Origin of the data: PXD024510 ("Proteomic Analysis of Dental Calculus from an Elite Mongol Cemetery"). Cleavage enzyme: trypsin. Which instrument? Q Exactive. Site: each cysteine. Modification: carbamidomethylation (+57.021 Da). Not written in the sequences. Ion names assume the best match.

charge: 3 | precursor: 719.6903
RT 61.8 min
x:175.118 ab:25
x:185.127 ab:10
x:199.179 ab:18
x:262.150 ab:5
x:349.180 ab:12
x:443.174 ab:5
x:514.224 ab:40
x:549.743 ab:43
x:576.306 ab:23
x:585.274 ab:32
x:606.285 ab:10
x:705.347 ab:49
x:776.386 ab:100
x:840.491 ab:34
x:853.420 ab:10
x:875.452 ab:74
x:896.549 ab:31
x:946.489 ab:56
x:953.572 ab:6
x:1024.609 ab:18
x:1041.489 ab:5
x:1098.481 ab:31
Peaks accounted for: 175.118 y1 +R; 262.150 y2 +S; 349.180 y3 +S; 576.306 y5 +NL; 705.347 y6 +E; 776.386 y7 +A; 875.452 y8 +V; 946.489 y9 +A; 585.274 b6; 514.224 b10²⁺; 1098.481 b11 +A; 549.743 b11²⁺; 606.285 b12²⁺ +L; 185.127 int AL; 443.174 int PTED
Shortlist:
* GTHFAAPTEDALAVAENLSSR, 99%
Precursor error: -0.3 ppm
Share of listed intensity explained: 81%
Bond coverage: 11 of 20
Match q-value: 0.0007
Order not shown by the fragments: G1-A6, P7-D10, N17-L18